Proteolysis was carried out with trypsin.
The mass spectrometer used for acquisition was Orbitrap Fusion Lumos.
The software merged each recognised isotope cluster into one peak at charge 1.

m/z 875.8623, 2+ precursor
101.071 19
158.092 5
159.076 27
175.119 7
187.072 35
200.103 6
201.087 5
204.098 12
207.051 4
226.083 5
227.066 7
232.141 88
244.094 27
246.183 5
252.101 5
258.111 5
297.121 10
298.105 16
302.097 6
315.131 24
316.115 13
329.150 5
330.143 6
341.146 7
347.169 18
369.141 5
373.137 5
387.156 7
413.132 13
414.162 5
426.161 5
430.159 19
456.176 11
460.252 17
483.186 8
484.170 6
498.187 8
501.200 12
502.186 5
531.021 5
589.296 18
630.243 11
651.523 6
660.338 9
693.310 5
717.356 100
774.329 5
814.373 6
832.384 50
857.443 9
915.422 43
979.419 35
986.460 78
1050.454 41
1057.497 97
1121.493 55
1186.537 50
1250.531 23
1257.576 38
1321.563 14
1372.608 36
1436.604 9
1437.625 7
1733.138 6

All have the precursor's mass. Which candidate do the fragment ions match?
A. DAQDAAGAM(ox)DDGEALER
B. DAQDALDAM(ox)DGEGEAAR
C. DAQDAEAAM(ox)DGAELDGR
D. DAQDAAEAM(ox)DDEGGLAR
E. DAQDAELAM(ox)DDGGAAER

C = DAQDAEAAM(ox)DGAELDGR. Tally of matched b and y ions: 8 for A, 8 for B, 19 for C, 12 for D and 11 for E.

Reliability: 0.99
Fragment annotation:
175.119	y1
232.141	y2
347.169	y3
460.252	y4
589.296	y5
660.338	y6
717.356	y7
832.384	y8
979.419	y9
1050.454	y10
1121.493	y11
1250.531	y12
1321.563	y13
1436.604	y14
187.072	b2
315.131	b3
430.159	b4
501.200	b5
630.243	b6
158.092	y1-NH3
330.143	y3-NH3
814.373	y8-H2O
915.422	y9-CH4SO
986.460	y10-CH4SO
1057.497	y11-CH4SO
1186.537	y12-CH4SO
1257.576	y13-CH4SO
1372.608	y14-CH4SO
774.329	y15-NH3²⁺
297.121	b3-H2O
298.105	b3-NH3
413.132	b4-NH3
483.186	b5-H2O
484.170	b5-NH3
159.076	a2
200.103	int(AQ)
201.087	int(AE)
244.094	int(QD)
258.111	int(GAE)
316.115	int(DAE)
373.137	int(DGAE)
387.156	int(DAEA)
101.071	immonium Q